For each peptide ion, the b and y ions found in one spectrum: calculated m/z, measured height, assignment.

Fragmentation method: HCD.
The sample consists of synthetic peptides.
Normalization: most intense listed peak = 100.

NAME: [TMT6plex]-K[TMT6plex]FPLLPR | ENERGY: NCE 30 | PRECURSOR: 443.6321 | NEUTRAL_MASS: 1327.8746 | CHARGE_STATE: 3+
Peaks
175.119 (I=33) [y1]
272.172 (I=16) [y2]
294.218 (I=53) [b1(2+)]
298.200 (I=8) [y5(2+)]
367.752 (I=77) [b2(2+)]
371.734 (I=1) [y6(2+)]
385.256 (I=7) [y3]
416.278 (I=9) [b3(2+)]
472.820 (I=100) [b4(2+)]
498.340 (I=8) [y4]
529.362 (I=99) [b5(2+)]
577.889 (I=7) [b6(2+)]
595.393 (I=51) [y5]
734.497 (I=3) [b2]
742.461 (I=21) [y6]
944.633 (I=3) [b4]

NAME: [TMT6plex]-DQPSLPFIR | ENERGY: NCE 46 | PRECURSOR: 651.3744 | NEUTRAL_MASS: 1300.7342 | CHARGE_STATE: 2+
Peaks
175.119 (I=76) [y1]
288.203 (I=9) [y2]
345.197 (I=100) [b1]
435.271 (I=3) [y3]
473.256 (I=76) [b2]
532.324 (I=25) [y4]
570.308 (I=14) [b3]
645.408 (I=6) [y5]
657.341 (I=61) [b4]
732.440 (I=5) [y6]
770.425 (I=31) [b5]
829.493 (I=16) [y7]
957.552 (I=20) [y8]
1014.546 (I=2) [b7]

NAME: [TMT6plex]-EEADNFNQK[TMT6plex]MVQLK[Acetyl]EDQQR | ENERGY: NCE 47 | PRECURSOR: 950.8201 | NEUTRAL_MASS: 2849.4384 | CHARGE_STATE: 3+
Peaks
175.119 (I=86) [y1]
303.178 (I=15) [y2]
359.213 (I=70) [b1]
431.236 (I=100) [y3]
488.255 (I=60) [b2]
546.263 (I=20) [y4]
559.292 (I=22) [b3]
674.319 (I=81) [b4]
767.899 (I=7) [b9(2+)]
788.362 (I=34) [b5]
833.419 (I=4) [b10(2+)]
845.411 (I=4) [y6]
882.953 (I=3) [b11(2+)]
935.431 (I=9) [b6]
958.495 (I=7) [y7]
1049.474 (I=7) [b7]
1086.554 (I=3) [y8]
1177.532 (I=5) [b8]
1185.622 (I=4) [y9]
1316.663 (I=5) [y10]

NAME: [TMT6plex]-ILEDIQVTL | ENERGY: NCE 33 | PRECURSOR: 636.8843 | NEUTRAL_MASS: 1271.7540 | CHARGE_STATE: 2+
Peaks
132.102 (I=5) [y1]
233.150 (I=47) [y2]
332.218 (I=3) [y3]
343.254 (I=5) [b1]
456.338 (I=6) [b2]
585.381 (I=9) [b3]
700.408 (I=100) [b4]
813.492 (I=51) [b5]
941.551 (I=77) [b6]
1040.619 (I=17) [b7]

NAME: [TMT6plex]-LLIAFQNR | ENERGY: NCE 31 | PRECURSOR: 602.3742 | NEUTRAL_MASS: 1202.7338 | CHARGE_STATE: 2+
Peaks
175.119 (I=37) [y1]
289.162 (I=5) [y2]
343.254 (I=82) [b1]
417.220 (I=3) [y3]
456.338 (I=65) [b2]
564.289 (I=14) [y4]
569.422 (I=57) [b3]
635.326 (I=45) [y5]
640.460 (I=82) [b4]
748.410 (I=57) [y6]
787.528 (I=44) [b5]
861.494 (I=100) [y7]
915.586 (I=27) [b6]
1029.629 (I=21) [b7]

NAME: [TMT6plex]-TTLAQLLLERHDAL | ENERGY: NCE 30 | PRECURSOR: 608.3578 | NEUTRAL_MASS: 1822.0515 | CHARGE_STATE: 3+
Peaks
132.102 (I=5) [y1]
203.139 (I=4) [y2]
306.167 (I=4) [y5(2+)]
318.166 (I=2) [y3]
427.230 (I=11) [y7(2+)]
432.266 (I=7) [b2]
455.225 (I=6) [y4]
483.772 (I=18) [y8(2+)]
540.314 (I=9) [y9(2+)]
545.350 (I=43) [b3]
604.343 (I=5) [y10(2+)]
611.326 (I=11) [y5]
616.387 (I=57) [b4]
684.924 (I=19) [b10(2+)]
740.369 (I=37) [y6]
744.445 (I=100) [b5]
753.454 (I=14) [b11(2+)]
810.967 (I=12) [b12(2+)]
846.486 (I=7) [b13(2+)]
853.453 (I=76) [y7]
857.529 (I=50) [b6]
966.537 (I=50) [y8]
970.613 (I=8) [b7]
1079.621 (I=19) [y9]
1620.927 (I=3) [b12]

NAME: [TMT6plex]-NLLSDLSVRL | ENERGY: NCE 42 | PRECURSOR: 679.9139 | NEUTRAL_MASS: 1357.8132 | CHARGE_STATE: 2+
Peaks
132.102 (I=2) [y1]
288.203 (I=14) [y2]
344.213 (I=100) [b1]
387.271 (I=9) [y3]
457.297 (I=75) [b2]
474.303 (I=84) [y4]
570.381 (I=41) [b3]
587.388 (I=98) [y5]
614.367 (I=11) [b9(2+)]
657.413 (I=15) [b4]
702.414 (I=5) [y6]
772.440 (I=100) [b5]
789.446 (I=20) [y7]
885.524 (I=16) [b6]
902.531 (I=18) [y8]
972.556 (I=18) [b7]
1015.615 (I=8) [y9]

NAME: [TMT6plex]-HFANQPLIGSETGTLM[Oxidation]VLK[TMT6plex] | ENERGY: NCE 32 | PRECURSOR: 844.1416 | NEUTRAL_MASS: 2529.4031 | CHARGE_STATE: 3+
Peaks
293.171 (I=2) [b3(2+)]
350.192 (I=5) [b4(2+)]
367.229 (I=9) [b1]
368.235 (I=4) [y4(2+)]
376.276 (I=68) [y1]
414.222 (I=100) [b5(2+)]
424.777 (I=2) [y5(2+)]
462.748 (I=43) [b6(2+)]
489.360 (I=61) [y2]
514.298 (I=8) [b2]
519.290 (I=39) [b7(2+)]
554.336 (I=2) [y8(2+)]
575.832 (I=17) [b8(2+)]
585.335 (I=10) [b3]
588.428 (I=39) [y3]
604.343 (I=7) [b9(2+)]
647.859 (I=6) [b10(2+)]
699.378 (I=20) [b4]
712.380 (I=6) [b11(2+)]
735.464 (I=34) [y4]
762.904 (I=6) [b12(2+)]
791.415 (I=5) [b13(2+)]
827.436 (I=78) [b5]
841.939 (I=4) [b14(2+)]
848.548 (I=14) [y5]
924.489 (I=4) [b6]
949.595 (I=6) [y6]
971.998 (I=3) [b16(2+)]
973.545 (I=2) [y16(2+)]
1006.617 (I=12) [y7]
1037.573 (I=27) [b7]
1107.665 (I=11) [y8]
1150.657 (I=21) [b8]
1207.678 (I=6) [b9]
1236.707 (I=4) [y9]
1294.711 (I=4) [b10]
1380.761 (I=14) [y11]
1423.753 (I=4) [b11]
1493.845 (I=3) [y12]

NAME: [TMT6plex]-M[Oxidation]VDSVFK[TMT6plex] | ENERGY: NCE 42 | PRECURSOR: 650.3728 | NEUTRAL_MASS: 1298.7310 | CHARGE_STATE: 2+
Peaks
376.276 (I=91) [y1]
377.206 (I=27) [b1]
476.274 (I=3) [b2]
523.344 (I=100) [y2]
591.301 (I=8) [b3]
622.413 (I=33) [y3]
678.333 (I=4) [b4]
709.445 (I=85) [y4]
777.401 (I=3) [b5]
824.472 (I=30) [y5]
923.540 (I=22) [y6]

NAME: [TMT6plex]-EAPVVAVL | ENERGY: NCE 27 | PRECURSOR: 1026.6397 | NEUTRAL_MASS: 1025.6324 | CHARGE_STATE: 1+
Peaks
231.170 (I=1) [y2]
359.213 (I=21) [b1]
430.250 (I=62) [b2]
527.303 (I=5) [b3]
597.397 (I=16) [y6]
626.371 (I=48) [b4]
668.434 (I=8) [y7]
725.440 (I=87) [b5]
796.477 (I=92) [b6]
895.545 (I=100) [b7]